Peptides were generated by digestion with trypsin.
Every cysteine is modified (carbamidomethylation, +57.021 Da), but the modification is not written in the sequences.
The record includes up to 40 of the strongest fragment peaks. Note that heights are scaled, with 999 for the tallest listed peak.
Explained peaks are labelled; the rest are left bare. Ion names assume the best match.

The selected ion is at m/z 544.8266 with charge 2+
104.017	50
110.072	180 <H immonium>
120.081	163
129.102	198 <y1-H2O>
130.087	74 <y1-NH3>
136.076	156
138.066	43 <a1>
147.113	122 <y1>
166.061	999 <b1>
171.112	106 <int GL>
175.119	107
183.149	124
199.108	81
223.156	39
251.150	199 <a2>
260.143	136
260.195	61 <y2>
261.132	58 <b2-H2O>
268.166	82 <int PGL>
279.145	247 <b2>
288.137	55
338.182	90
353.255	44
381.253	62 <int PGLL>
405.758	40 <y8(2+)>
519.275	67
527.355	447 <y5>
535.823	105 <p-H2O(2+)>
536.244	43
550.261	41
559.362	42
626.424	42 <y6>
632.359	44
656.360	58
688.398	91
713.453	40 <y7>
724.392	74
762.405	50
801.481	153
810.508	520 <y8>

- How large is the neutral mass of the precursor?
  Neutral mass = 2 × (m/z − 1.00728) = 1087.639 Da.

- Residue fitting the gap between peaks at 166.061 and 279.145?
  gap=113.084; residue=leucine or isoleucine (L/I); residue mass=113.084

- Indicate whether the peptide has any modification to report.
  Yes. What should be reported: formylation on the N-terminus.

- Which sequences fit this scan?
  #1 (+27.99)-HLPSVPGLLK (90%)

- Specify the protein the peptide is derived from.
  Amine oxidase [flavin-containing] B (Maob, Q8BW75), residues 485 to 494.

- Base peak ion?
  m/z 166.061, ion b1, the first residue (H), charge 1+.

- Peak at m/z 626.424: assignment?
  m/z 626.424 is identified as y6, representing the last 6 residues (VPGLLK), charge 1+.

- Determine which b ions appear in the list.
  b1 and b2.